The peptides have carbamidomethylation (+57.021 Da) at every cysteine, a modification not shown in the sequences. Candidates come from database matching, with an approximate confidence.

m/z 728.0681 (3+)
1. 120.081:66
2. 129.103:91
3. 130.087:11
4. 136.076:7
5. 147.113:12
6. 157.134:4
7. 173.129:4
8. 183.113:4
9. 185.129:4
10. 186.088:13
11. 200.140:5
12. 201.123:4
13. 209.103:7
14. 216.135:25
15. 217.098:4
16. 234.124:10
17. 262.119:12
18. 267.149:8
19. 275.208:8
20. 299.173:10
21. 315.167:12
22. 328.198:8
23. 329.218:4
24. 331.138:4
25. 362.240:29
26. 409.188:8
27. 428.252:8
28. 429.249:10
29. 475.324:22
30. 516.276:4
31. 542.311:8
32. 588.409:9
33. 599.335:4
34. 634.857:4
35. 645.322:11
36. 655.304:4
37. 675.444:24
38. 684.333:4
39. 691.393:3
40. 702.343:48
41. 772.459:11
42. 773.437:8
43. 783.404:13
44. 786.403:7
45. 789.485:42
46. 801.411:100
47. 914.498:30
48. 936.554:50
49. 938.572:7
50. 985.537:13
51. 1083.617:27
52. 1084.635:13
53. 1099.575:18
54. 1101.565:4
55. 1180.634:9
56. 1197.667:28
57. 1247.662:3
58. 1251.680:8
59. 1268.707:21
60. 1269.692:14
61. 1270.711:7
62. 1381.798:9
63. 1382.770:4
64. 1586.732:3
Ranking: {"KAGATSEGVLANFFNSLLSKK": 0.99}
Chemical formula: C98H160N26O30; Theoretical neutral mass: 2181.1794 Da; Error: +1.4 ppm; Explained intensity: 89%; From protein: Cytoplasmic dynein 1 light intermediate chain 1 (DYNC1LI1, Q9Y6G9); Precursor neutral mass: 2181.182 Da
Explained peaks: 120.081 (Imm-F) | 129.103 (y_1-H2O) | 130.087 (y_1-NH3) | 147.113 (y_1) | 157.134 (internal LA-CO) | 173.129 (internal SL-CO) | 183.113 (b_2-NH3) | 185.129 (internal LA) | 186.088 (internal AN) | 200.140 (b_2) | 201.123 (internal SL) | 216.135 (internal SK) | 234.124 (internal NF-CO) | 262.119 (internal NF) | 275.208 (y_2) | 299.173 (internal LAN) | 315.167 (internal NSL) | 328.198 (b_4) | 329.218 (y_6-H2O 2+) | 362.240 (y_3) | 409.188 (internal NFF) | 428.252 (internal NSLL) | 429.249 (b_5) | 475.324 (y_4) | 516.276 (b_6) | 542.311 (y_9 2+) | 588.409 (y_5) | 599.335 (y_10 2+) | 634.857 (y_11 2+) | 645.322 (b_7) | 675.444 (y_6) | 684.333 (b_8-H2O) | 691.393 (y_12 2+) | 702.343 (b_8) | 772.459 (y_7-NH3) | 783.404 (b_9-H2O) | 789.485 (y_7) | 801.411 (b_9) | 914.498 (b_10) | 936.554 (y_8) | 985.537 (b_11) | 1083.617 (y_9) | 1099.575 (b_12) | 1180.634 (y_10-NH3) | 1197.667 (y_10) | 1251.680 (y_11-NH3) | 1268.707 (y_11) | 1381.798 (y_12)

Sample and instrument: The sample was taken from Homo sapiens. Tandem mass spectra were obtained by HCD.